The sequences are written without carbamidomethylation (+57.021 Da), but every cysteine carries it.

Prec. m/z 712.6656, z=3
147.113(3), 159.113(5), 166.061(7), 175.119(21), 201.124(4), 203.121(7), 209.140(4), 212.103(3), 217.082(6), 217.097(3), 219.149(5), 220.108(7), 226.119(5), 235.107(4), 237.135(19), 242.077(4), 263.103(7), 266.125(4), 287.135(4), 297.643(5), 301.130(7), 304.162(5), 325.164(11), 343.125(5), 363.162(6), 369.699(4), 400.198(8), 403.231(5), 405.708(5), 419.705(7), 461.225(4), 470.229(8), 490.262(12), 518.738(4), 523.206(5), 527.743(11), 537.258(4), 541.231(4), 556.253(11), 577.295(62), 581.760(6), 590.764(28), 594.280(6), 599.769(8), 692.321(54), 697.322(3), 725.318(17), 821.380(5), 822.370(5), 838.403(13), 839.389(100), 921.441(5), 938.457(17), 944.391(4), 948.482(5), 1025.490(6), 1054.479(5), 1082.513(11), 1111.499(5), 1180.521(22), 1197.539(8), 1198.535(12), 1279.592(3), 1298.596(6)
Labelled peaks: 175.119 y(1) | 304.162 y(2) | 403.231 y(3) | 490.262 y(4) | 577.295 y(5) | 692.321 y(6) | 839.389 y(7) | 938.457 y(8) | 1025.490 y(9) | 1082.513 y(10) | 1197.539 y(11) | 1298.596 y(12) | 237.135 b(2) | 400.198 b(3) | 537.258 b(4) | 594.280 b(5) | 297.643 b(5)++ | 725.318 b(6) | 363.162 b(6)++ | 838.403 b(7) | 419.705 b(7)++ | 470.229 b(8)++ | 1054.479 b(9) | 527.743 b(9)++ | 1111.499 b(10) | 556.253 b(10)++ | 1198.535 b(11) | 599.769 b(11)++ | 287.135 y(2)-NH3 | 821.380 y(7)-H2O | 822.370 y(7)-NH3 | 921.441 b(8)-H2O | 461.225 b(8)-H2O++ | 518.738 b(9)-H2O++ | 1180.521 b(11)-H2O | 590.764 b(11)-H2O++ | 1279.592 b(12)-H2O | 209.140 a(2) | 697.322 a(6) | 217.082 internal-TD | 235.107 internal-FD-CO | 263.103 internal-FD | 301.130 internal-HY
Call: VHYHGMLTDGSVFDSSVER
Confidence: almost certain, 99%
Modifications: none | Chemical formula: C92H138N26O31S | Theoretical neutral mass: 2134.9742 Da | Mass error: +0.4 ppm | Intensity explained: 84% | Protein match: Peptidyl-prolyl cis-trans isomerase (fklB, B6ELM8) | Protein positions: 125-143 | Taxon: Aliivibrio salmonicida | Precursor neutral mass: 2134.975 Da

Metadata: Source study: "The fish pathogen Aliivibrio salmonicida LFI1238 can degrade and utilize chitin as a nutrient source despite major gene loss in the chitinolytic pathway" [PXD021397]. The sample originates from Aliivibrio salmonicida LFI1238. Proteins were digested with trypsin. Mass spectrometer Q Exactive, fragmentation HCD.